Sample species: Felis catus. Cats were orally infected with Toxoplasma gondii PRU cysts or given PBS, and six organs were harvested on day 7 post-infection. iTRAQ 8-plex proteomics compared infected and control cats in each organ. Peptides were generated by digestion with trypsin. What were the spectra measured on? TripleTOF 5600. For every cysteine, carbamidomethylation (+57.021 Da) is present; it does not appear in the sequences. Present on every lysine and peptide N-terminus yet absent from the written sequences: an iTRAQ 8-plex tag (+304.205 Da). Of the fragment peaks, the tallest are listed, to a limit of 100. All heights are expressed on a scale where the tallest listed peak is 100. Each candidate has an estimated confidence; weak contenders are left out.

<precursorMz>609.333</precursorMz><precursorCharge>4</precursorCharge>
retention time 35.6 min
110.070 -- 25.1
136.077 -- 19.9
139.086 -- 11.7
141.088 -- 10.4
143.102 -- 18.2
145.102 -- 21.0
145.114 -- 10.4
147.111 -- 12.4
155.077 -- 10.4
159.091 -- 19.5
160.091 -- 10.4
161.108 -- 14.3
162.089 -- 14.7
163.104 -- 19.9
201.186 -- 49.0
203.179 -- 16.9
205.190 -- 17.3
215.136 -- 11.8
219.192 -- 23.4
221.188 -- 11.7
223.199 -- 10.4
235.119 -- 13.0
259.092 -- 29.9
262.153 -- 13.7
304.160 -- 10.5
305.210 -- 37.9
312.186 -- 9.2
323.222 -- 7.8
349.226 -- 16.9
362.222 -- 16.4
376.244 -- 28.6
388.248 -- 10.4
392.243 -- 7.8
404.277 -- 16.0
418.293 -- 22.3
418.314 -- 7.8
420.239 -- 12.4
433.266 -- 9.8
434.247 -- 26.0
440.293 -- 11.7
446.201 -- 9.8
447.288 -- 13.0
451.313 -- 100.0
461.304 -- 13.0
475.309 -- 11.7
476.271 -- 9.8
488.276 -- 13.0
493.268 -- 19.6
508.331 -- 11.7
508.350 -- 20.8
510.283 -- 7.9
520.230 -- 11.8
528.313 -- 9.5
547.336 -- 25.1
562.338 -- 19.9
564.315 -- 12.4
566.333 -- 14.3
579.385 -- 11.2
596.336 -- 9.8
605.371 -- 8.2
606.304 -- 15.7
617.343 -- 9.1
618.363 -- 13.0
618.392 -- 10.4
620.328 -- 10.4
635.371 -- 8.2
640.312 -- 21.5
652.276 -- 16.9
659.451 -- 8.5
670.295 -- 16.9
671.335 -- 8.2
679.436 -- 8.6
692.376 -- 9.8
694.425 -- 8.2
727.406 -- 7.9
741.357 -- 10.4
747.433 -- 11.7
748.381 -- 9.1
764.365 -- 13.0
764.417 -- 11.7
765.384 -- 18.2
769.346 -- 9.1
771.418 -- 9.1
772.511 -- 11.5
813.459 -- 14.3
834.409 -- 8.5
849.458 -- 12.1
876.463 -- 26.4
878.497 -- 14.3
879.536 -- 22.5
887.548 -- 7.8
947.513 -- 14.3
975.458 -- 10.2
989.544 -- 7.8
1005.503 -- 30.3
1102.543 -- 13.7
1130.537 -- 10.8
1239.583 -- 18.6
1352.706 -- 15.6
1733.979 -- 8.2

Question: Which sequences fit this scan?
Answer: ELAEEEPHLVEQFQK
Conf.: almost certain

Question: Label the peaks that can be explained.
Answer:
H immonium	110.070
intact tag	305.210
b1	434.247
y1	451.313
b2	547.336
y2	579.385
b4	747.433
y10-NH3 2+	771.418
b5	876.463
b6	1005.503
b7	1102.543
b9	1352.706

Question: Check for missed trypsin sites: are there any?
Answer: Missed cleavages: none.